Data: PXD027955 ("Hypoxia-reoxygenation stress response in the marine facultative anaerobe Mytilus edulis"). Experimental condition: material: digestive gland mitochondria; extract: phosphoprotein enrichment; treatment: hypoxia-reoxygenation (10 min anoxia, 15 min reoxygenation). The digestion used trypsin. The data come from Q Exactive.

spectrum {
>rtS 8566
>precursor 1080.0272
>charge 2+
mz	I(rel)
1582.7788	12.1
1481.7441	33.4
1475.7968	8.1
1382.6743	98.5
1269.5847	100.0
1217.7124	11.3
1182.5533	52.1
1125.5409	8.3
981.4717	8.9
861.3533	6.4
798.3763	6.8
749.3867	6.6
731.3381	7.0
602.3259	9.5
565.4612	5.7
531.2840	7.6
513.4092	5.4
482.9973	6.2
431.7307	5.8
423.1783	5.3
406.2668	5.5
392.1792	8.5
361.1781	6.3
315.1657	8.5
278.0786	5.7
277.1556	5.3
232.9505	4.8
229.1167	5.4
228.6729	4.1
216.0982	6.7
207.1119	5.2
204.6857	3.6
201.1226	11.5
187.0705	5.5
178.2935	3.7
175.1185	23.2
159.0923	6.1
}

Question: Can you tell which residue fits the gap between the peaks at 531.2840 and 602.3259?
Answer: The distance between the peaks is 71.0419, which fits the residue mass of alanine (A), 71.0371.

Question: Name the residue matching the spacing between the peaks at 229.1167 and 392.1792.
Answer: The gap equals 163.0625 and corresponds to tyrosine (Y), which has a residue mass of 163.0633.

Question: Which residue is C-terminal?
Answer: That is arginine (R).

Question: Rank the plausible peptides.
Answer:
1) DLYANTVLSGGSTMFAGIADR | confident

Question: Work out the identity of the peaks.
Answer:
175.1185 y1
187.0705 int AD
201.1226 a2
216.0982 int NT
229.1167 b2
277.1556 int LY
315.1657 int NTV
361.1781 y3
392.1792 b3
531.2840 y5
602.3259 y6
749.3867 y7
981.4717 y9
1125.5409 y11
1182.5533 y12
1269.5847 y13
1382.6743 y14
1481.7441 y15
1582.7788 y16

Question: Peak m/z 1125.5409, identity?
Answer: At m/z 1125.5409: y11, corresponding to the last 11 residues (GSTMFAGIADR), charge 1+.

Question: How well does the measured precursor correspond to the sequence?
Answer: +1.6 ppm, based on a calculated m/z of 1080.0255.

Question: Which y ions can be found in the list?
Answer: y1, y3, y5, y6, y7, y9, y11, y12, y13, y14, y15 and y16.

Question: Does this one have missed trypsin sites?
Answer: Zero missed sites.